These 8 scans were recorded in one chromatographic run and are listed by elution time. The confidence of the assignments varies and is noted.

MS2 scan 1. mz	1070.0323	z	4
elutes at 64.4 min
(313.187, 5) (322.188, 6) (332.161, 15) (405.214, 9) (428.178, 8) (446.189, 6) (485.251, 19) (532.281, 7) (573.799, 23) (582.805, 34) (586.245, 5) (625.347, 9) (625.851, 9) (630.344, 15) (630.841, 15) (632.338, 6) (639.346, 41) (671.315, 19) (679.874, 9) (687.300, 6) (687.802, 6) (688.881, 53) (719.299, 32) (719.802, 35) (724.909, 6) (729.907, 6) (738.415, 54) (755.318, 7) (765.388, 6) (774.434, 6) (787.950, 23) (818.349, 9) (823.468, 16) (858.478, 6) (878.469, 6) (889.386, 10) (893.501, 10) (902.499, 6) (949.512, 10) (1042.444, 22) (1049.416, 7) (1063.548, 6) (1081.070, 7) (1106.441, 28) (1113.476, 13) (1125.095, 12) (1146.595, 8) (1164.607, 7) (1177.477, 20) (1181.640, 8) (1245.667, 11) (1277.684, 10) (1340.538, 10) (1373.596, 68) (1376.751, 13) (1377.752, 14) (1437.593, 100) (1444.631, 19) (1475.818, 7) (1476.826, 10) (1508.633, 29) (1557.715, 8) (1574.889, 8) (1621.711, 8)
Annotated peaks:
1437.593  y12
1373.596  y12-CH4SO
738.415  b14^2+
688.881  b13^2+
639.346  b12^2+
719.802  y12^2+ isotope
582.805  b11^2+
719.299  y12^2+
1508.633  y13
1106.441  y9
573.799  b11-H2O^2+
787.950  b15^2+
1042.444  y9-CH4SO
1177.477  y10
485.251  y3
671.315  y5
1444.631  y13-CH4SO
823.468  b16^2+
630.841  b12-H2O^2+ isotope
332.161  int(APY)
630.344  b12-H2O^2+
1377.752  b13 isotope
1376.751  b13
1113.476  y10-CH4SO
1125.095  b23^2+
1245.667  b25^2+
1277.684  b12
1476.826  b14 isotope
1340.538  y11
893.501  b18-H2O^2+
949.512  b9
889.386  y7
818.349  y6
679.874  b13-H2O^2+
405.214  int(LQY)
1181.640  b24^2+
1557.715  y14-CH4SO
1574.889  b15
1146.595  b11-H2O
1621.711  y14
1475.818  b14
1164.607  b11
1049.416  y8
532.281  b10^2+
1081.070  b22-NH3^2+
322.188  y2
878.469  b8
858.478  b17-NH3^2+
765.388  b7
687.802  y12-CH4SO^2+ isotope
729.907  b14-NH3^2+
687.300  y12-CH4SO^2+
902.499  b18^2+
1063.548  b10
313.187  int(ALQ)
Best match: KLEEHGALANTIVVVASASESAALQYLAPYAGC[+57.0215]AM[+15.9949]GEYFR as its M+3 isotope
Probability: 0.98
Runners-up: none
Calculated monoisotopic mass: 4273.0824 Da
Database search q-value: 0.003
Protein: ATP synthase subunit alpha (atpA, B6EHT9)
Order not fixed by the main ion series: K1-A7, S17-A18, S19-A23, G36-E37, F39-R40

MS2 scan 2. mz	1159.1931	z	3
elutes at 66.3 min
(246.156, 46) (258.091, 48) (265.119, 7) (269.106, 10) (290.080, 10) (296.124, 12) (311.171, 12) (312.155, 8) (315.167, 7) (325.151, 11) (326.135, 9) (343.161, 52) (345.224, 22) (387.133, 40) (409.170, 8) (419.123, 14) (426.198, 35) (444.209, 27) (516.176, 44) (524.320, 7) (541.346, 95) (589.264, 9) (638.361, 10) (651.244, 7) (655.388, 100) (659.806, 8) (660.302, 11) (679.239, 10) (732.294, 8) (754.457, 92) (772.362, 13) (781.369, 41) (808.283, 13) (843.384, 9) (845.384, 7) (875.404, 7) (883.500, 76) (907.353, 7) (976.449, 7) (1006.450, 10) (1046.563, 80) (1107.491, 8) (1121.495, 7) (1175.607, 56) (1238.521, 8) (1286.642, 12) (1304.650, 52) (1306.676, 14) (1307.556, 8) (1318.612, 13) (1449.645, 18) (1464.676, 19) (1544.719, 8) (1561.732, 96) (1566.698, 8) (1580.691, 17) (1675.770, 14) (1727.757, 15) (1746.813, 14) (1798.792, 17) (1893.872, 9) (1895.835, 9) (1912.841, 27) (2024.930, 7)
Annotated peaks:
655.388  y6
1561.732  y13
541.346  y5
754.457  y7
1046.563  y9
883.500  y8
1175.607  y10
343.161  b3
1304.650  y11
258.091  int(PC[+57.0215])
246.156  y2
516.176  int(PC[+57.0215]EE)
781.369  y13^2+
387.133  int(PC[+57.0215]E)
426.198  b4-H2O
1912.841  b16
444.209  b4
345.224  y3
1464.676  y12
1449.645  b12
1798.792  b15
1580.691  b13
1727.757  b14
419.123  int(C[+57.0215]EE)
1675.770  y14
1746.813  y15
772.362  y13-H2O^2+
808.283  int(PC[+57.0215]EEYE)
1318.612  b11
1286.642  y11-H2O
311.171  int(VNP)
660.302  b6-H2O
325.151  b3-H2O
269.106  int(HM)
679.239  int(PC[+57.0215]EEY)
290.080  int(C[+57.0215]E)
638.361  y6-NH3
589.264  b5-H2O
326.135  b3-NH3
1893.872  y16
659.806  b11^2+
1544.719  y13-NH3
315.167  a3
524.320  y5-NH3
265.119  int(TY)
2024.930  y17
Best match: NDLTYAENFLHMMFANPC[+57.0215]EEYEVNPVVAR as its M+2 isotope
Probability: 0.99
Runners-up: none
Calculated monoisotopic mass: 3472.5526 Da
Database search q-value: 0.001
Protein: Citrate synthase (gltA, B6EHU9)
Order not fixed by the main ion series: N1-L3, Y5-H11, P25-V26, A28-R29

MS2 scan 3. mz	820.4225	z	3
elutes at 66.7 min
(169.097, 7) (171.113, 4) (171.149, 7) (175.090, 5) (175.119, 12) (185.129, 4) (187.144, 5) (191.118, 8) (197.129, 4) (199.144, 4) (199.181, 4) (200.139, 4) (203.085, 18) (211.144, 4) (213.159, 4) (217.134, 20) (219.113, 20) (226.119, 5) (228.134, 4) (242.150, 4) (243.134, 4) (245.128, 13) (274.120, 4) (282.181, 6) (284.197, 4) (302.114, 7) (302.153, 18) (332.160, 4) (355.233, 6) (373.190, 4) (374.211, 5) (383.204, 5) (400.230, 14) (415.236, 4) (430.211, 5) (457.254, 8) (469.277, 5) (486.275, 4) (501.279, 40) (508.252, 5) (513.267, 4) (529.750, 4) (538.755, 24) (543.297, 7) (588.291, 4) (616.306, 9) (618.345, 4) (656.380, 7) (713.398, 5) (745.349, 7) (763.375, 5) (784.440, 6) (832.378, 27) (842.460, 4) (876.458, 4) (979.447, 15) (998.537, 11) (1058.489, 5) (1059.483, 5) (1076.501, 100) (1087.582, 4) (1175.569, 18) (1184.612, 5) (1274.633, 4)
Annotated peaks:
1076.501  y9
501.279  y4
832.378  y7
538.755  y9^2+
217.134  int(PF-CO)
1175.569  y10
302.153  b3
203.085  b2
979.447  y8
400.230  y3
245.128  int(PF)
175.119  y1
998.537  b11
616.306  y5
745.349  y6
171.149  int(VV-CO)
302.114  int(DW)
543.297  b6
656.380  b7
784.440  b9
355.233  int(AVLA)
713.398  b8
1059.483  y9-NH3
175.090  a2
1184.612  b12
226.119  int(PQ)
383.204  y3-NH3
1058.489  y9-H2O
171.113  int(AV)
415.236  b4
228.134  int(GLG)
199.144  int(VV)
242.150  int(LAG)
486.275  b5
1274.633  y11
185.129  int(LA)
284.197  int(AVL)
274.120  int(DW-CO)
529.750  y9-H2O^2+
588.291  y10^2+
197.129  int(VP)
332.160  int(PFS)
213.159  int(VL)
Best match: MAVLAGLGAVDWVVPFSEDTPQR as its M+1 isotope
Probability: 0.99
Runners-up: none
Calculated monoisotopic mass: 2457.2362 Da
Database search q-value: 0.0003
Protein: Bifunctional protein HldE (hldE, B6ELZ7)
Order not fixed by the main ion series: M1-A2, V10-D11, P21-Q22

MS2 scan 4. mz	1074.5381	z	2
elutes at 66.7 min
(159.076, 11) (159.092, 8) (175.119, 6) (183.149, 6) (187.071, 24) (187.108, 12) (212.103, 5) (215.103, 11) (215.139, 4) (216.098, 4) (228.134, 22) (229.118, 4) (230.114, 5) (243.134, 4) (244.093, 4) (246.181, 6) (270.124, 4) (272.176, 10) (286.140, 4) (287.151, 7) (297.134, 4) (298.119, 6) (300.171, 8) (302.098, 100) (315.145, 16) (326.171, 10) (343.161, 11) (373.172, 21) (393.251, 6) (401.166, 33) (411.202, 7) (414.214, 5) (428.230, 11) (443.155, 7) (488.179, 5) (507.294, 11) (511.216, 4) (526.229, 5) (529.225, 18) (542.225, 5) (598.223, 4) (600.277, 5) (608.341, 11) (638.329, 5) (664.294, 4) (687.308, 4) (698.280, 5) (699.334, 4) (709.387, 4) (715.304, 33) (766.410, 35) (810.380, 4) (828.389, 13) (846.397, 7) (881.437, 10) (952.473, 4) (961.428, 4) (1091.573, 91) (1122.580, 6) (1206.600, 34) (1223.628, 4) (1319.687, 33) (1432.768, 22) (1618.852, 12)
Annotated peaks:
302.098  b3
1091.573  y10
766.410  y7
1206.600  y11
1319.687  y12
401.166  b4
715.304  b6
187.071  b2
228.134  int(VQ)
1432.768  y13
373.172  a4
529.225  b5
315.145  int(QW)
828.389  b7
187.108  int(DV-CO)
1618.852  y14
159.076  a2
343.161  int(DVQ)
428.230  int(QWI)
215.103  int(DV)
507.294  y4
608.341  y5
881.437  y8
272.176  int(WI-CO)
326.171  int(IDP)
300.171  int(WI)
159.092  Imm-W
287.151  int(QW-CO)
246.181  y2
393.251  y3
698.280  b6-NH3
414.214  int(VQW)
286.140  int(ADV)
687.308  a6
216.098  int(TN)
511.216  b5-H2O
810.380  b7-H2O
709.387  y6
229.118  int(ID)
Best match: DADVQWIIDPLDGTTNFVK as its M+1 isotope
Probability: 0.99
Runners-up: none
Calculated monoisotopic mass: 2146.0582 Da
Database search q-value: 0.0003
Protein: Inositol-1-monophosphatase (suhB, B6EGX2)
Order not fixed by the main ion series: D1-A2, P10-L11, V18-K19

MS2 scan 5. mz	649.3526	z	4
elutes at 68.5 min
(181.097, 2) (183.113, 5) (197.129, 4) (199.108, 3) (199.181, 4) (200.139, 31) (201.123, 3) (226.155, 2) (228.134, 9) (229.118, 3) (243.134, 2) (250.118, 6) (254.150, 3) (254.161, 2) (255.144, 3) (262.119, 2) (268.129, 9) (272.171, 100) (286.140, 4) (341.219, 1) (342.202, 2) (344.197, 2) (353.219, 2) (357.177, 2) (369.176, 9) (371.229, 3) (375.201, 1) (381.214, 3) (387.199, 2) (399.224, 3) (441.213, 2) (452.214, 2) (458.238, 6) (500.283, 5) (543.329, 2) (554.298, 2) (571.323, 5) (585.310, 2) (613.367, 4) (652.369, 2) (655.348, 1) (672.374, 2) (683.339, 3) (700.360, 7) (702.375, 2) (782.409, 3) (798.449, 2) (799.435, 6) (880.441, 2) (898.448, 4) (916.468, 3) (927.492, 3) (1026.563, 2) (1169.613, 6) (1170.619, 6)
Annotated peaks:
272.171  y2
200.139  a2
228.134  b2
268.129  int(PTS-H2O)
369.176  int(PGVD)
458.238  int(PVFN)
1170.619  y11 isotope
1169.613  y11
500.283  y4
183.113  int(SL-H2O)
571.323  b5
286.140  int(PTS)
197.129  int(PV)
613.367  y5
399.224  int(PTSL)
254.150  int(PGV)
201.123  int(SL)
916.468  y8
255.144  y2-NH3
229.118  int(EV)
199.108  int(PT)
927.492  b8
262.119  int(FN)
344.197  int(PVF)
554.298  b5-NH3
357.177  int(NLE)
387.199  y3
243.134  int(LE)
1026.563  b9
181.097  int(PT-H2O)
342.202  int(LEV)
254.161  y2-H2O
543.329  a5
798.449  b7
585.310  y11^2+
375.201  int(FNL)
Best match: NIPVFNLEVPTSLPGVDTSILDPR as its M+1 isotope
Probability: 0.90
Runners-up: none
Calculated monoisotopic mass: 2592.3799 Da
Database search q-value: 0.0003
Protein: Phosphoenolpyruvate carboxykinase (ATP) (pckA, B6EGP7)
Order not fixed by the main ion series: N1-I2, P3-F5, N6-L7, P10-L13, P14-V16, D17-S19, P23-R24

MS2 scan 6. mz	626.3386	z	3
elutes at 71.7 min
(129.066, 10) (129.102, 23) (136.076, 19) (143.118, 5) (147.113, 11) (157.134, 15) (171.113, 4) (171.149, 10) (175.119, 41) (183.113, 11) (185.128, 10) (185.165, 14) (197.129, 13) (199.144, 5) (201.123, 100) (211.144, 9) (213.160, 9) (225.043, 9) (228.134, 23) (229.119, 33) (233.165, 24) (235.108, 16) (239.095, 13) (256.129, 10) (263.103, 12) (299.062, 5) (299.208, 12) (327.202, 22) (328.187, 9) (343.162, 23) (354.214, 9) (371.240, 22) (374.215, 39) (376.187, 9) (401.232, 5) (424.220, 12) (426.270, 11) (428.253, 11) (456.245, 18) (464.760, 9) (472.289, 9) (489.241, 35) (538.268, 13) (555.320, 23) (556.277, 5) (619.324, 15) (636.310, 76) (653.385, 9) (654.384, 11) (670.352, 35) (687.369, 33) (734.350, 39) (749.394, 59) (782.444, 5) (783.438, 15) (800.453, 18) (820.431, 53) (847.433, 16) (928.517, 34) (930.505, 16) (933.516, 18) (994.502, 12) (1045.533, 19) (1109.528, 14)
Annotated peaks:
201.123  a2
175.119  y1
734.350  y6
670.352  y6-CH4SO
489.241  y8-NH3^2+
229.119  b2
343.162  b4
228.134  y4-NH3^2+
327.202  int(GGLV)
371.240  y3
1045.533  y9-CH4SO
456.245  b5
930.505  y8-CH4SO
847.433  y7
619.324  y5
783.438  y7-CH4SO
1109.528  y9
994.502  y8
424.220  y7^2+
654.384  b7
428.253  a5
376.187  int(IDF)
354.214  y3-NH3
328.187  int(VID)
472.289  y4
Best match: DLGGLVVIDFIDM[+15.9949]TPVR as its M+1 isotope
Probability: 0.99
Runners-up: none
Calculated monoisotopic mass: 1874.9812 Da
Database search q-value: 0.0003
Protein: Ribonuclease E (rne, B6EIZ2)
Order not fixed by the main ion series: D1-L2, P15-V16

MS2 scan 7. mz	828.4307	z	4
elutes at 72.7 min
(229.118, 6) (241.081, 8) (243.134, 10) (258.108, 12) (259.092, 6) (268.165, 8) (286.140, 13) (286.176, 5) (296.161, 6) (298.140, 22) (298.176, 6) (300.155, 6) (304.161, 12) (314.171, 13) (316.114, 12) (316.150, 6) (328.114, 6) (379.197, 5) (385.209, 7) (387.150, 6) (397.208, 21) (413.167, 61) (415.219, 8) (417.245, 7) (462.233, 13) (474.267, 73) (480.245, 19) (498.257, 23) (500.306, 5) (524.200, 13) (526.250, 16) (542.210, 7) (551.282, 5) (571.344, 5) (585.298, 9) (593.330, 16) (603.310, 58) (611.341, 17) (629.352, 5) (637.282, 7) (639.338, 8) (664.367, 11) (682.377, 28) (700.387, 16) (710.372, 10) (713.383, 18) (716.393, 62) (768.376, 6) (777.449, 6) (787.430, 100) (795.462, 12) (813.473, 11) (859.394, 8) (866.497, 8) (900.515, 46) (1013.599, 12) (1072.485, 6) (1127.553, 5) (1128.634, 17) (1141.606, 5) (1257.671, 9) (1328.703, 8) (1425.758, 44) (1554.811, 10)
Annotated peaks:
787.430  y7
474.267  y4
716.393  y6
413.167  int(PAED)
603.310  y5
900.515  y8
1425.758  y13
682.377  b7-H2O
498.257  b5-H2O
298.140  int(EPA)
397.208  b4-H2O
713.383  y13^2+
611.341  b6-H2O
1128.634  y10
700.387  b7
526.250  int(PAEDL)
286.140  int(LDG)
314.171  b3
258.108  int(QE)
795.462  b8-H2O
316.114  int(AED)
1013.599  y9
304.161  y2
813.473  b8
1554.811  y14
243.134  int(IE)
585.298  y5-H2O
1257.671  y11
866.497  b9-H2O
639.338  int(PAEDLL)
241.081  int(EE-H2O)
415.219  b4
1328.703  y12
417.245  y3
385.209  y7-H2O^2+
259.092  int(EE)
300.155  int(GIE)
229.118  int(LD)
387.150  int(QEE)
316.150  int(SLD)
296.161  b3-H2O
1141.606  b11
286.176  a3
629.352  b6
Best match: EALTTLALAQEESLDGIEPAEDLLALEGLER as its M+1 isotope
Probability: 0.99
Runners-up: none
Calculated monoisotopic mass: 3308.6875 Da
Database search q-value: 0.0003
Protein: Transcription termination/antitermination protein NusA (nusA, B6ENE1)
Order not fixed by the main ion series: E1-L3, T5-L6, A9-E11, E12-I17, E30-R31

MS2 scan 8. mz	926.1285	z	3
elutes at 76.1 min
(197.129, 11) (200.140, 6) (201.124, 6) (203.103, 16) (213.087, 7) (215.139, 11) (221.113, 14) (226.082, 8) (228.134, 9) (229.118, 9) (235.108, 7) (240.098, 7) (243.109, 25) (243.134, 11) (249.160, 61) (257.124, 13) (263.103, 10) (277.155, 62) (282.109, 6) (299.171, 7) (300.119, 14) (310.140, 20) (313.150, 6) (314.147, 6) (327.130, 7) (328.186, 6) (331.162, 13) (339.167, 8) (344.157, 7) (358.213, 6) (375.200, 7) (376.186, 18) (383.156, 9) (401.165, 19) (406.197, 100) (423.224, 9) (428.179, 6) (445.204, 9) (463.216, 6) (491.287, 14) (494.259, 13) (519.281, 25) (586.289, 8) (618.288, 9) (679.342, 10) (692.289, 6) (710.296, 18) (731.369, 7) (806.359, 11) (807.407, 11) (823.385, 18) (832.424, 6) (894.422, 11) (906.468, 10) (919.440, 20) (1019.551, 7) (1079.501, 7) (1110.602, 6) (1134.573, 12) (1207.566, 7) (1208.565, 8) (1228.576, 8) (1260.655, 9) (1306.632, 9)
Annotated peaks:
406.197  b3
277.155  b2
249.160  a2
519.281  b4
310.140  int(PPD)
919.440  b8
401.165  int(PSDT)
376.186  int(IDF)
203.103  y2-H2O
300.119  int(PSD)
221.113  y2
491.287  a4
257.124  int(AGQ)
494.259  int(PPDIA)
331.162  y3-H2O
423.224  int(PPDI)
445.204  y4-H2O
1228.576  b11
344.157  int(NQT)
375.200  int(FLN)
314.147  int(GQQ)
463.216  y4
328.186  int(VID)
282.109  int(PSD-H2O)
Best match: YLEIPSDTPPDIAGQQVIDFLNQTT as its M+1 isotope
Probability: 0.80
Runners-up: none

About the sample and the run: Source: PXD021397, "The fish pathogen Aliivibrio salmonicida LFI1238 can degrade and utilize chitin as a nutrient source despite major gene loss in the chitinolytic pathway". Taxon: Aliivibrio salmonicida LFI1238. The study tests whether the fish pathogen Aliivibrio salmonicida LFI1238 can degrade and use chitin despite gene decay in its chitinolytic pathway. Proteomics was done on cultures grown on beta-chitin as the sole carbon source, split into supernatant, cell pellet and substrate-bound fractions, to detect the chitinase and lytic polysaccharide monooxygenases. Conditions of this sample: strain: LFI1238; medium: minimal medium with 1% beta-chitin as sole carbon source; time: mid-exponential phase. Enzyme: trypsin. These are HCD spectra acquired on Q Exactive.